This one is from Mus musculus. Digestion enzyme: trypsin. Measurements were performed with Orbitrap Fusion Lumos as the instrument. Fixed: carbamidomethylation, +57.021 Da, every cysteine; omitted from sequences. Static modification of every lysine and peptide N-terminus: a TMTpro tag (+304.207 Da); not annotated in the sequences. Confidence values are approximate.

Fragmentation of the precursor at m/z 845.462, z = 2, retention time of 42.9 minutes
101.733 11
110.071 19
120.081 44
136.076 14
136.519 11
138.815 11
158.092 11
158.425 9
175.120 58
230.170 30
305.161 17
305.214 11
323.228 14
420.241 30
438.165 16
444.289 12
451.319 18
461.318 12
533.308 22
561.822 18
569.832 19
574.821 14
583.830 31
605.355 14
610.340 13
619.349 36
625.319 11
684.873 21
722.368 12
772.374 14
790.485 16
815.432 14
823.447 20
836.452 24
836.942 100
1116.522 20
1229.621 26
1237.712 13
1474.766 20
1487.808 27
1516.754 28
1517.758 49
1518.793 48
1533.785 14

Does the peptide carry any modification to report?
No, none.

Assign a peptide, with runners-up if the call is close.
RISEQFTAMFR 99%

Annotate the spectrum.
120.08: imm. F | 158.09: y1-17 | 175.12: y1 | 305.16: y2-17 | 305.21: tag ion | 461.32: b1 | 533.31: b6^2 | 574.82: b7-18^2 | 583.83: b7^2 | 610.34: b8-18^2 | 619.35: b8^2 | 625.32: y5 | 684.87: b9^2 | 772.37: y6 | 790.49: b4 | 836.45: p-18^2 | 836.94: p-17^2 | 1116.52: y9 | 1229.62: y10 | 1237.71: b8

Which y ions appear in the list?
y1, y5, y6, y9 and y10.